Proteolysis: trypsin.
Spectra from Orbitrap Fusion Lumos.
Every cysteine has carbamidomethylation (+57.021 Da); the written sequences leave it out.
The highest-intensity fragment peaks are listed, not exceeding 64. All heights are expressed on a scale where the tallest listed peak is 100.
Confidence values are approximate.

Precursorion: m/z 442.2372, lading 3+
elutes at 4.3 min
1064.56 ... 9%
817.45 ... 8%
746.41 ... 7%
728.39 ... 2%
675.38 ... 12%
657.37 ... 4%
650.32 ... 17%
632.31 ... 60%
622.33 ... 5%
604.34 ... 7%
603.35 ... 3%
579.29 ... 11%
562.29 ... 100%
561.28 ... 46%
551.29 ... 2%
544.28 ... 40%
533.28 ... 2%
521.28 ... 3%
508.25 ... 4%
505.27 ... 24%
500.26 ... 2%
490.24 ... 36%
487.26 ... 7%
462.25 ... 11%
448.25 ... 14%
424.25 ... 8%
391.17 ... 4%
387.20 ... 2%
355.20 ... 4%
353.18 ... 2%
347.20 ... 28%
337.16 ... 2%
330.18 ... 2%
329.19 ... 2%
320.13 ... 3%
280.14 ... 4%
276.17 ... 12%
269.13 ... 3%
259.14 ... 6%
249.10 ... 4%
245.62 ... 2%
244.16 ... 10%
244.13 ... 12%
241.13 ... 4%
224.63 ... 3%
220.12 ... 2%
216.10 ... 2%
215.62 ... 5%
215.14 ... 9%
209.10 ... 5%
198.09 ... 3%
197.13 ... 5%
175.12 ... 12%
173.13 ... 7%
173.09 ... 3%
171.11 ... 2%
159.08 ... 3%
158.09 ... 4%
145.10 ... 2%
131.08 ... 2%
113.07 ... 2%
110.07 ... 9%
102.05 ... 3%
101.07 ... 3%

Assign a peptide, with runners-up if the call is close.
ELQHAALGGTATR [99%]

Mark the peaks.
Imm-Q 101.07 | a(1) 102.05 | Imm-H 110.07 | internal GT-CO 131.08 | internal TA-CO 145.10 | y(1)-NH3 158.09 | internal GT 159.08 | internal LG 171.11 | internal TA 173.09 | y(1) 175.12 | internal GGT-H2O 198.09 | internal HA 209.10 | a(2) 215.14 | y(4)-H2O 2+ 215.62 | internal GGT 216.10 | y(4) 2+ 224.63 | y(5)-H2O 2+ 244.13 | b(4)-H2O 2+ 245.62 | y(2)-NH3 259.14 | y(2) 276.17 | internal HAA 280.14 | y(3)-H2O 329.19 | y(3)-NH3 330.18 | internal QHA 337.16 | y(3) 347.20 | b(3)-H2O 353.18 | y(4) 448.25 | y(5)-H2O 487.26 | b(4)-H2O 490.24 | y(5) 505.27 | b(4) 508.25 | y(6)-H2O 544.28 | a(5) 551.29 | b(5)-H2O 561.28 | y(6) 562.29 | b(5) 579.29 | a(6) 622.33 | b(6)-H2O 632.31 | b(6) 650.32 | y(7)-H2O 657.37 | y(7) 675.38 | y(8) 746.41 | y(9) 817.45 | y(11)-H2O 1064.56

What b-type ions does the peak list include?
b4, b5 and b6.

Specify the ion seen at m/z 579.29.
m/z 579.29 is identified as b(5), representing the first 5 residues (ELQHA), charge 1+.

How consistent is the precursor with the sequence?
Against the calculated m/z of 442.2371, the error is +0.2 ppm.